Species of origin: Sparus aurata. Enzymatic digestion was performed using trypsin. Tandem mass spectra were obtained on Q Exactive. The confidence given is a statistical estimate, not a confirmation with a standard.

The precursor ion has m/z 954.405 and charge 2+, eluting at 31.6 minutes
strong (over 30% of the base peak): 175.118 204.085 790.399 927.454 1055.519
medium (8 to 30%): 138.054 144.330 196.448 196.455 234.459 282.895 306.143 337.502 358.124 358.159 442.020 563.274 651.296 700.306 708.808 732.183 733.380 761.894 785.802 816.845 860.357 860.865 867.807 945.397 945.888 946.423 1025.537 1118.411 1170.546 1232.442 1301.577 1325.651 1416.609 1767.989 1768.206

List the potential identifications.
STSSEDMDQHGGLSVSDR (prob. 0.99)

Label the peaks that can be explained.
175.12 [y1] | 563.27 [y5] | 651.30 [y12^2] | 708.81 [y13^2] | 733.38 [y7] | 790.40 [y8] | 816.85 [y15^2] | 860.36 [y16^2] | 860.87 [y16^2 isotope] | 927.45 [y9] | 945.40 [parent-H2O^2] | 945.89 [parent-NH3^2] | 1055.52 [y10] | 1118.41 [b10] | 1170.55 [y11] | 1232.44 [b12] | 1301.58 [y12] | 1416.61 [y13]

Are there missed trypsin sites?
No site was missed.

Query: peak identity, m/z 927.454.
The annotation at m/z 927.454 is y9, which stands for the last 9 residues (HGGLSVSDR), charge 1+.